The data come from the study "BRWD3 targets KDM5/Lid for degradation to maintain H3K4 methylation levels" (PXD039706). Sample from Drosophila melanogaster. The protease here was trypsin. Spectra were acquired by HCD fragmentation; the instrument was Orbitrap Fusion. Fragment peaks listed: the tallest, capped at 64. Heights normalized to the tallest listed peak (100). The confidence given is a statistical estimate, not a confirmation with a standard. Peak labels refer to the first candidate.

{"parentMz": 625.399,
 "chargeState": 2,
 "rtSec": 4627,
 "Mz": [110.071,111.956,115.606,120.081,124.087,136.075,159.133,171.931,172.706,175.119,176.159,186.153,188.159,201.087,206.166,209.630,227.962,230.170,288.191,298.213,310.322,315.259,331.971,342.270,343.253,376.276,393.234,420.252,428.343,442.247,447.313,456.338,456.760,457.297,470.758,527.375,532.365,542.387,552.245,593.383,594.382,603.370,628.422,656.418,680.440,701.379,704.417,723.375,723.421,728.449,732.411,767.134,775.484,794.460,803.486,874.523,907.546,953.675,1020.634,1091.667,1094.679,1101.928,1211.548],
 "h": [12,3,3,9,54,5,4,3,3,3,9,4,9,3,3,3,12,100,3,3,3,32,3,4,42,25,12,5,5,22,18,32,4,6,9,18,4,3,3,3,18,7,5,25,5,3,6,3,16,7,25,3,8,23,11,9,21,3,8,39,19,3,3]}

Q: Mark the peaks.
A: 376.28 is y1, 447.31 is y2, 594.38 is y3, 723.42 is y4, 794.46 is y5, 907.55 is y6, 343.25 is b1, 456.34 is b2, 527.38 is b3, 656.42 is b4, 803.49 is b5, 874.52 is b6, 315.26 is a1, 428.34 is a2, 628.42 is a4, 120.08 is imm(F), 230.17 is intact tag

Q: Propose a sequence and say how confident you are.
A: {"[+229.1629]-LLAEFAK[+229.1629]": "high"}

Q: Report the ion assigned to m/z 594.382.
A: m/z 594.382 is due to y3, that is, the last 3 residues (FAK), charge 1+.

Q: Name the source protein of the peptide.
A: Tiggrin (Tig, Q9VMD9), residues 1851 to 1857.

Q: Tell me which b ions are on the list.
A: b1, b2, b3, b4, b5 and b6.